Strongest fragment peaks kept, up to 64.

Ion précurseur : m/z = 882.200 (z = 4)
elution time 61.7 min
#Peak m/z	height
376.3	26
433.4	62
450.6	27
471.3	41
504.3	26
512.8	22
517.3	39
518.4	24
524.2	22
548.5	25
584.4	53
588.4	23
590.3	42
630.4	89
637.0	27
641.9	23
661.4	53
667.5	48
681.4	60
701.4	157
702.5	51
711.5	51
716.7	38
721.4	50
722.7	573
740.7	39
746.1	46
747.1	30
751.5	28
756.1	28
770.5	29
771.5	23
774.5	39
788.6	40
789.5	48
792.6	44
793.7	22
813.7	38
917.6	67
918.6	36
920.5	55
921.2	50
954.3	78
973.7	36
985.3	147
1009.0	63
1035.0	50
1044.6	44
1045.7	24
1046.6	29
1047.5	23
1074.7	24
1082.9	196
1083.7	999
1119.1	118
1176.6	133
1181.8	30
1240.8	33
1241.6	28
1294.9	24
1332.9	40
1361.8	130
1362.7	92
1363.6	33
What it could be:
* [+229.1629]-MGVLASEEEDAPVEVDDDIEEK[+229.1629]YQK[+229.1629], probability 99%
Modifications: a TMT 6/10/11-plex tag on the N-terminus, a TMT 6/10/11-plex tag on K22 and a TMT 6/10/11-plex tag on K25
Calculated mass: 3524.7689 Da
Matched intensity: 39%
Backbone bonds with an ion: 12 of 24
From protein: fructose-bisphosphatase (PECAL_4P25690, A0A8J2SR33)
Organism: Pelagomonas calceolata
Neutral mass: 3524.771 Da
Residues the ladder does not order: M1-V3, E9-A11, P12-V13, E14-I19, E20-K22
Fragment annotation:
376.3 y1+
504.3 y2+
517.3 b3+
630.4 b4+
641.9 y6++
667.5 y3+
701.4 b5+
702.5 b5+ M+1
722.7 y14+++
788.6 b6+
917.6 b7+
918.6 b7+ M+1
985.3 y12++
1046.6 b8+
1047.5 b8+ M+1
1082.9 y14++
1240.8 y17++
1361.8 b11+
1362.7 b11+ M+1

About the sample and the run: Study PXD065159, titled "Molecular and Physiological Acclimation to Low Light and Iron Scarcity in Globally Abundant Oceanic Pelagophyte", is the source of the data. The sample was taken from Pelagomonas calceolata. Sample conditions: strain: CCMP1756; material: cells; medium: Aquil synthetic seawater; mixed conditions: iron replete, deplete and resupply at high and low light, day and night, plus pooled reference; fraction: 3. The sample was digested using trypsin. Precursors were fragmented using CID; instrument: LTQ Orbitrap Velos. Low-resolution MS/MS; allow 0.5 m/z on fragment masses.